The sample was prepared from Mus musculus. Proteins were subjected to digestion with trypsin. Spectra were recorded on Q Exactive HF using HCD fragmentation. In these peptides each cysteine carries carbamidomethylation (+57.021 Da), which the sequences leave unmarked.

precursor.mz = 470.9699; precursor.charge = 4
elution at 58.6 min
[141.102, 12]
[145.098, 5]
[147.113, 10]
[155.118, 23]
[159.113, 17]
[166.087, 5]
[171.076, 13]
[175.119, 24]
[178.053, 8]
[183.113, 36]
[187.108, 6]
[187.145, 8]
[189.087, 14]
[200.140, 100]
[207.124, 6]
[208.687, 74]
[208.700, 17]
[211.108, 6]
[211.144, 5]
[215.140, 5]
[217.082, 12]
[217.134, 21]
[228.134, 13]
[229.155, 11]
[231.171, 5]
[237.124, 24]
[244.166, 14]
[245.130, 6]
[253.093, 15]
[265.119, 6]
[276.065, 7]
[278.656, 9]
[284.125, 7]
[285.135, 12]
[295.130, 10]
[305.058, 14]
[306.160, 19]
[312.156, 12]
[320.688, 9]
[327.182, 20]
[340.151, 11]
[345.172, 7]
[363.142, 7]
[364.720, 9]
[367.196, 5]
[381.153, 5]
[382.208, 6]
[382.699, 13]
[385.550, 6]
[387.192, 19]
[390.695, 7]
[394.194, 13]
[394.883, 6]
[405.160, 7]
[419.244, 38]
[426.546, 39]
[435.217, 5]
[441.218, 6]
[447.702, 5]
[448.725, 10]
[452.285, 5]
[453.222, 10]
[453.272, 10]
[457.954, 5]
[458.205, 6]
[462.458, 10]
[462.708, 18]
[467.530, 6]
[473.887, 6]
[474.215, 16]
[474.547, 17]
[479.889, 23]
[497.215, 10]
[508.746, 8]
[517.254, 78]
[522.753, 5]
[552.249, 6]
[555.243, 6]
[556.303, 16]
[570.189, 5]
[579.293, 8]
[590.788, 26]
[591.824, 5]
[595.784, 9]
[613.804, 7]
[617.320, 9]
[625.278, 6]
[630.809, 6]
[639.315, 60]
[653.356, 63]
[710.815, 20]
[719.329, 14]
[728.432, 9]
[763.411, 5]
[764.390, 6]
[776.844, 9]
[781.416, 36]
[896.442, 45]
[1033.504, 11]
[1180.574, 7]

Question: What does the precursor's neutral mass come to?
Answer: Take the m/z, subtract 1.00728, multiply what remains by 4, and you get 1879.850 Da.

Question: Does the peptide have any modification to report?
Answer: No reportable modification.

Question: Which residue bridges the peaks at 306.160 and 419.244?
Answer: The distance between the peaks is 113.084, which fits the residue mass of leucine or isoleucine (L/I), 113.084.

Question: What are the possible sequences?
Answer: NLTDCPFHDQPHLMR (0.99)

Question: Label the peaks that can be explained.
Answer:
* 200.14 = a2
* 517.25 = y8^2
* 653.36 = y5
* 639.32 = y10^2
* 896.44 = y7
* 426.55 = y10^3
* 419.24 = y3
* 781.42 = y6
* 590.79 = y9^2
* 175.12 = y1
* 479.89 = y11^3
* 217.13 = PF-CO internal
* 327.18 = y5^2
* 710.82 = y11-NH3^2
* 306.16 = y2
* 556.30 = y4
* 253.09 = HD internal
* 189.09 = TD-CO internal
* 719.33 = y11^2
* 382.70 = y6-NH3^2
* 394.19 = y9^3
* 228.13 = b2
* 285.14 = FH internal
* 312.16 = b3-NH3
* 217.08 = TD internal
* 1033.50 = y8
* 497.22 = PFHD internal
* 448.73 = y7^2
* 278.66 = y4^2
* 776.84 = y12^2
* 187.15 = LT-CO internal
* 345.17 = y8^3
* 1180.57 = y9
* 405.16 = CPF internal
* 276.07 = DC internal
* 245.13 = PF internal
* 625.28 = PFHDQ internal
* 764.39 = y6-NH3
* 211.11 = b2-NH3
* 381.15 = HDQ internal
* 215.14 = LT internal